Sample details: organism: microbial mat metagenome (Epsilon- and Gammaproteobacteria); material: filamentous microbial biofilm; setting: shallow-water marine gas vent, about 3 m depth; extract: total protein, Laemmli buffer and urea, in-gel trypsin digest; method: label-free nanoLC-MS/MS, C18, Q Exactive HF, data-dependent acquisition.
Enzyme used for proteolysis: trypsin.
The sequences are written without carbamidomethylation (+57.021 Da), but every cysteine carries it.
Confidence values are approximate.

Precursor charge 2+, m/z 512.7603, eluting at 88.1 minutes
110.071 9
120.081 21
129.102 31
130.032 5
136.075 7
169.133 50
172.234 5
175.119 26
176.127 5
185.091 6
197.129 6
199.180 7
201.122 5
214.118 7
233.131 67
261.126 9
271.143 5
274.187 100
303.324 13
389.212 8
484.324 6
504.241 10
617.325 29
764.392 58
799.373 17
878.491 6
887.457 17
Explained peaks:
* 120.081 = imm F
* 175.119 = y(1)
* 197.129 = b(2)-CH4SO
* 233.131 = a(2)
* 261.126 = b(2)
* 274.187 = y(2)
* 389.212 = y(3)
* 504.241 = y(4)
* 617.325 = y(5)
* 764.392 = y(6)
Plausible peptides:
* M(ox)IFIDDVR | 0.99
Formula: C45H73N11O14S | Calculated monoisotopic mass: 1023.5059 Da | Explained intensity: 63% | Backbone bonds with an ion: 6 of 7 | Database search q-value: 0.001 | Observed mass: 1023.506 Da | Order taken from the database: M1-I2